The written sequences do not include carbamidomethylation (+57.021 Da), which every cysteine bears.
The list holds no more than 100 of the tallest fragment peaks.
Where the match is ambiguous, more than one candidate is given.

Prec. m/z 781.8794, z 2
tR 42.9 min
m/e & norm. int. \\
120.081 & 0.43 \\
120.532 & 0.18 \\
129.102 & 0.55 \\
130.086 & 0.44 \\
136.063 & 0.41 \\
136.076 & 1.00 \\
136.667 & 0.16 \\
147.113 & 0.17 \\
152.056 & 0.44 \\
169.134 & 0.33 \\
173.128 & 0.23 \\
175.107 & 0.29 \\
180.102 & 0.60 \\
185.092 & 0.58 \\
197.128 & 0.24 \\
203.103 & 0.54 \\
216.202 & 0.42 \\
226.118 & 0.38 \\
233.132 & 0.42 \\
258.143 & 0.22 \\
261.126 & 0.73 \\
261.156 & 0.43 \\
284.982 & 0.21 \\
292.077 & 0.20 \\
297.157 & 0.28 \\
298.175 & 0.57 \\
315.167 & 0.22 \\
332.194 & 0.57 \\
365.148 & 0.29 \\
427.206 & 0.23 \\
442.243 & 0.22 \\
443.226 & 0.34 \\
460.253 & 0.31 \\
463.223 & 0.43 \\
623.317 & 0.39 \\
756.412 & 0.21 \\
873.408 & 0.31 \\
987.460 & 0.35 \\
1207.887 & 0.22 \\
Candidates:
1) TTIM[+15.9949]INSYYQANK, probability 0.99
Modifications: oxidation on M4 | Calculated mass: 1561.7446 Da | Error: -0.3 ppm | Bond coverage: 9 of 12 | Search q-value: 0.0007 | Protein: X8 domain-containing protein (PROFUN_10781, A0A2P6NCY2) | Residues: 512-524 | Neutral mass: 1561.744 Da | Order not shown by the fragments: I3-M4, S7-Y8
Fragment matches: 136.076 imm(Y), 261.126 int(IM[+15.9949]), 185.092 b2-H2O, 298.175 b3-H2O, 332.194 y3, 129.102 y1-H2O, 203.103 b2, 130.086 y1-NH3, 261.156 y2, 463.223 b4, 233.132 int(IM[+15.9949]-CO), 623.317 y5, 987.460 y8, 443.226 y4-NH3, 873.408 y7, 460.253 y4, 175.107 a2, 365.148 int(NSY), 315.167 y3-NH3, 442.243 y4-H2O, 147.113 y1

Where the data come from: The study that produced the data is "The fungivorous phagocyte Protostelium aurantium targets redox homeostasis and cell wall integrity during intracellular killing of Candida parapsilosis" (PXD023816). The study covers Lodderomyces parapsilosis and Planoprotostelium fungivorum. The sample: material: amoeba trophozoite cytoplasmic granules; medium: 2 mM phosphate buffer with Candida parapsilosis as food; extract: 2% acetic acid extract of membrane pellet, 10 kDa concentrated. Digestion enzyme: trypsin. Measurements were performed with Q Exactive HF as the instrument.